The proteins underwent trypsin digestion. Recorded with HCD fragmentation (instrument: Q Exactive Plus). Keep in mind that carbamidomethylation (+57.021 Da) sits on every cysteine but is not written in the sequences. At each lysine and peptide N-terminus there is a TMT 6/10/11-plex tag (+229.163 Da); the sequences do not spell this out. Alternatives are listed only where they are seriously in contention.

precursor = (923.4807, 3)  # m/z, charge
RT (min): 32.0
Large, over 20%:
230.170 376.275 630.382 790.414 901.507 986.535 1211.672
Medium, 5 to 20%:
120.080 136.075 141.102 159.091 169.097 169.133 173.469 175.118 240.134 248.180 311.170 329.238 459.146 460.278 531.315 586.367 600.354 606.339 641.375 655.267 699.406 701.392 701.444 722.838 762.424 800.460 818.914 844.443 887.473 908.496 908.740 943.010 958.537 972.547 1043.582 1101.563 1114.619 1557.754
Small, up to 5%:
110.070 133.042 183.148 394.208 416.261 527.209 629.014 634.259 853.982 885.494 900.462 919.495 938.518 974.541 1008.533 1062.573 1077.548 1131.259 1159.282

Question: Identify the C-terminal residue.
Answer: The residue is arginine (R).

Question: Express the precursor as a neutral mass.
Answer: 2767.420 Da, i.e. (m/z − 1.00728) × 3.

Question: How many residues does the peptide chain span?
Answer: The peptide is 26 residues long.

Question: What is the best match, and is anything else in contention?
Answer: VMAVCPVN[Deamidated]GDNGLPAAATVDAVAGLR
Assignment confidence: fairly confident
Other contenders: VMAVCPVNGDN[Deamidated]GLPAAATVDAVAGLR - doubtful
Too few site-determining ions to place the modification firmly.

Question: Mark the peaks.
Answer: y13 1211.672, b5 790.414, b7 986.535, b4 630.382, intact tag 230.170, y9 901.507, y11 1043.582, y10 972.547, b3 531.315, y6 586.367, internal PA 169.097, internal PAA 240.134, y12 1114.619, y8 800.460, y7 701.392, y1 175.118, y13^2 606.339, b8 1101.563, internal PA-CO 141.102, b1 329.238, internal PAAA 311.170, a7 958.537, b6 887.473, b2 460.278, b13 1557.754, immonium C(cam) 133.042, y4 416.261

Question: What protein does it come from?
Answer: Lethal giant larvae (Lgl)-like C-terminal domain-containing protein (CTHT_0016850, G0S2D5, Chaetomium thermophilum), residues 766 to 791.

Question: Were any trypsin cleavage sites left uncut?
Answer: Zero.

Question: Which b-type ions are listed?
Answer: b1, b2, b3, b4, b5, b6, b7, b8 and b13.